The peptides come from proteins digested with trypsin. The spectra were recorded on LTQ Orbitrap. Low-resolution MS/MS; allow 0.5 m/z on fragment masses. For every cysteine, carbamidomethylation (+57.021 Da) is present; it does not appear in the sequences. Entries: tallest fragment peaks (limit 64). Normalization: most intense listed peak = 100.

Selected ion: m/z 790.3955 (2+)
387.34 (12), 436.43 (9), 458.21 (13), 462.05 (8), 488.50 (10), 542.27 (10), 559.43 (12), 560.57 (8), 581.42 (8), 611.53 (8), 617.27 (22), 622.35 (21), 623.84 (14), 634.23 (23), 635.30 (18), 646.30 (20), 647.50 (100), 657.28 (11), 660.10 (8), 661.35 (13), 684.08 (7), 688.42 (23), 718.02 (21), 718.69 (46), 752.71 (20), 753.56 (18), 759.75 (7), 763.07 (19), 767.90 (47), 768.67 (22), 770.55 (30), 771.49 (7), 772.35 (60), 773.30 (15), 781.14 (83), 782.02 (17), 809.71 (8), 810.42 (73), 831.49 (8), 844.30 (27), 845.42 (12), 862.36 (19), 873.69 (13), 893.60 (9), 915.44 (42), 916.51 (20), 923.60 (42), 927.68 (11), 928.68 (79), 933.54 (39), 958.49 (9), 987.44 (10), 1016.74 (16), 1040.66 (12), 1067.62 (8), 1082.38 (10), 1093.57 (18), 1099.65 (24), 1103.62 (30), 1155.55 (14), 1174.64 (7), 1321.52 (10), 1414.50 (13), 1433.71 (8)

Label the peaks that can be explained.
436.43 → y4
647.50 → y6 +PN
718.69 → y7 +A
831.49 → y8 +L
928.68 → y9 +P
1099.65 → y11 +GN
623.84 → y12 2+ +F
862.36 → b8
933.54 → b9 +A
1433.71 → y14-NH3
634.23 → b6-H2O
915.44 → b9-H2O
781.14 → prec-H2O 2+

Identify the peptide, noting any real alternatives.
EGFFGNPLAPNPADK[Label:13C(6)]
Reliability: 99%

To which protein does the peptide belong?
Laminin subunit gamma-1 (Lamc1, P02468), residues 864 to 878.

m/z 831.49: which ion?
Peak m/z 831.49 -> y8: the last 8 residues (LAPNPADK), charge 1+.

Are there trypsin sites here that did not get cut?
There are none.